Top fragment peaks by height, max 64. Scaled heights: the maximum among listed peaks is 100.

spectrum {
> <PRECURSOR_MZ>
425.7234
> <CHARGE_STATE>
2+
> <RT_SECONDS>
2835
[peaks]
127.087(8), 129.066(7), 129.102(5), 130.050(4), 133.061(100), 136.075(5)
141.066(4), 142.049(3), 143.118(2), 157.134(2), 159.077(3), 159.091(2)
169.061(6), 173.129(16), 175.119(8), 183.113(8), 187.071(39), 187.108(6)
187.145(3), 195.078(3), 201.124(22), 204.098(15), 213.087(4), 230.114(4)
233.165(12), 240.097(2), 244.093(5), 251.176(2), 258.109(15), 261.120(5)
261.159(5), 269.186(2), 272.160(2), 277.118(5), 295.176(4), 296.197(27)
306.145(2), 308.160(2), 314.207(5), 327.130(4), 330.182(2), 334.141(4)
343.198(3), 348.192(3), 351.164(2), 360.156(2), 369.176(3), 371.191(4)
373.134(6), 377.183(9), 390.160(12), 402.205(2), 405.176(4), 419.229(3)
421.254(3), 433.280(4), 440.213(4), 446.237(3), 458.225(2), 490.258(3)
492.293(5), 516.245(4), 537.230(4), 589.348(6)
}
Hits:
1. ISLFEGAN, probability 99%
Mods: none; Theoretical neutral mass: 849.4232 Da; Mass error: +10.6 ppm; Explained intensity: 69%; Protein match: Beta-crystallin B1 (CRYBB1, P53674); Location: 151-158; Protein's organism: Homo sapiens; Order not fixed by the main ion series: I1-S2
Assignments:
129.07	int(GA)
133.06	y1
173.13	a2
183.11	b2-H2O
187.07	y2-NH3
201.12	b2
204.10	y2
233.17	int(LF-CO)
240.10	int(EGA-H2O)
244.09	y3-NH3
258.11	int(EGA)
261.12	y3
261.16	int(LF)
277.12	int(FE)
296.20	b3-H2O
314.21	b3
330.18	int(SLF-H2O)
334.14	int(FEG)
348.19	int(SLF)
373.13	y4-NH3
390.16	y4
405.18	int(FEGA)
537.23	y5

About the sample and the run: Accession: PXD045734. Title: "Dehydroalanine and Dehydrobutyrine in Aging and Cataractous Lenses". The sample was taken from Homo sapiens. Experimental condition: material: lens fiber cells; extract: urea-insoluble fraction; lens region: inner nucleus. The sample was digested using trypsin. Data were collected with HCD fragmentation on Q Exactive.